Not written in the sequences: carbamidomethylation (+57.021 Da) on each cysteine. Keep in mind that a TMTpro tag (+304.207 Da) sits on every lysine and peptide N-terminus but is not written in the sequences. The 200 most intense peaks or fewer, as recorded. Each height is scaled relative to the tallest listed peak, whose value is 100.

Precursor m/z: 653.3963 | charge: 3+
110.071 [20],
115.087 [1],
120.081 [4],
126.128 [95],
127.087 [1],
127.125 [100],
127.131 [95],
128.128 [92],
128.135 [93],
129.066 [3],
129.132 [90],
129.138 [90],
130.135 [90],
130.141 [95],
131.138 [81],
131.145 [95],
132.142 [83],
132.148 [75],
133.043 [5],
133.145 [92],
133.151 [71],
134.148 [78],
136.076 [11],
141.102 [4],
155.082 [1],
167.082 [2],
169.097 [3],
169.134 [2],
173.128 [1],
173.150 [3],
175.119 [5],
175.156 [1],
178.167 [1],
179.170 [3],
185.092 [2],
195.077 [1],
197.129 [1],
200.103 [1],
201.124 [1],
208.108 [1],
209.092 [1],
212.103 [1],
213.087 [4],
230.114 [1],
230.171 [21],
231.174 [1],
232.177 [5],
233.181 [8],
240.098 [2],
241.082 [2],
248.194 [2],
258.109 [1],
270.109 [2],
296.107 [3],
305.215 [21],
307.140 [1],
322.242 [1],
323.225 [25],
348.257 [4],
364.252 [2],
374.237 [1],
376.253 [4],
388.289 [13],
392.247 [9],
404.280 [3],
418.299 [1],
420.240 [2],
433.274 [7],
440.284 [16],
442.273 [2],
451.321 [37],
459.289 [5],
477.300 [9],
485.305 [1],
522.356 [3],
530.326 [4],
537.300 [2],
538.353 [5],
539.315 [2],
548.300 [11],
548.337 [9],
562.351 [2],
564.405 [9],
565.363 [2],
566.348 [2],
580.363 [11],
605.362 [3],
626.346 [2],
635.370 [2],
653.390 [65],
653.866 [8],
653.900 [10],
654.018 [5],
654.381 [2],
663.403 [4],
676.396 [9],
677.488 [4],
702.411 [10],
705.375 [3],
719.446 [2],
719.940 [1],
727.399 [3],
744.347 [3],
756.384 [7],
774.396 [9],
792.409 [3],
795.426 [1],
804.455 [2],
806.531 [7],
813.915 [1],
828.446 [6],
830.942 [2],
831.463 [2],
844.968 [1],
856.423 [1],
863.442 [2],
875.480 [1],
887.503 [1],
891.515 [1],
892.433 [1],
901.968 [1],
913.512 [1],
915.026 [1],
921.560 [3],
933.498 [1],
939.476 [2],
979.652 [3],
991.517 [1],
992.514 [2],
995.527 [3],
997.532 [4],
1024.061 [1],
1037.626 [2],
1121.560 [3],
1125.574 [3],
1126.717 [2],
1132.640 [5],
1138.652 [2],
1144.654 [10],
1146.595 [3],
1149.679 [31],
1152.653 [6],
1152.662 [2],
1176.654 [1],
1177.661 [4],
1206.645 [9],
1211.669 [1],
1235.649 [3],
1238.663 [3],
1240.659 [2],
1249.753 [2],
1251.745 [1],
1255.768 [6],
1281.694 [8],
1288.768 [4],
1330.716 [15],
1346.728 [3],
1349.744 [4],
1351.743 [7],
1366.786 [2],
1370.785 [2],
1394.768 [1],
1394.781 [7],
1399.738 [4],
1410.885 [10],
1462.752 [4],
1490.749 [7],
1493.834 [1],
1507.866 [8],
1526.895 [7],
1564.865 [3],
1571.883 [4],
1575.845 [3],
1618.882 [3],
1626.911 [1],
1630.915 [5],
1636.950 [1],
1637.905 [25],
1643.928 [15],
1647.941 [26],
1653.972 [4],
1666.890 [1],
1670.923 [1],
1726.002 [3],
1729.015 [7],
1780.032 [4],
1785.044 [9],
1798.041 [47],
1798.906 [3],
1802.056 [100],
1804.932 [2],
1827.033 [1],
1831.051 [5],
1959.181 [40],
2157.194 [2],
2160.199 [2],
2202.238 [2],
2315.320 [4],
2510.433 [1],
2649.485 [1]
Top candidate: QDGKDEIIK
Confidence in the match: 90%
Modifications: only the fixed ones
Elemental formula: C68[13C]21H151N15[15N]6O26
Mass error: +0.3 ppm
Explained intensity: 62%
Bonds covered: 7 of 8
Measured neutral mass: 1957.167 Da
Residues whose order the peaks leave open: G3-K4
Fragment annotation: tag reporter = 127.125; tag reporter = 131.145; tag reporter = 130.141; tag reporter = 126.128; tag reporter = 127.131; tag reporter = 128.135; tag reporter = 128.128; tag reporter = 133.145; tag reporter = 129.138; tag reporter = 130.135; tag reporter = 129.132; tag reporter = 132.142; tag reporter = 131.138; tag reporter = 134.148; tag reporter = 132.148; tag reporter = 133.151; y(1) = 451.321; tag ion = 305.215; b(2) = 548.300; y(7) = 1410.885; y(2) = 564.405; b(8) = 1507.866; b(6) = 1281.694; b(1) = 433.274; y(4) = 806.531; b(7) = 1394.781; b(5) = 1152.653; y(3) = 677.488; y(5) = 921.560; a(7) = 1366.786; b(4) = 1037.626

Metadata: Organism(s): Rattus norvegicus. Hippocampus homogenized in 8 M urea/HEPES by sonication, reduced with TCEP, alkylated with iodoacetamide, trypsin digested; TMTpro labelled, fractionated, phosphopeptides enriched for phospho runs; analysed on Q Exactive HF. Experimental condition: material: hippocampus; time: young adult (8 weeks old at start); tmt mix: ethanol gavage and water gavage rats; fraction: 3. Protein cleavage by trypsin. Analysis was carried out on Q Exactive HF.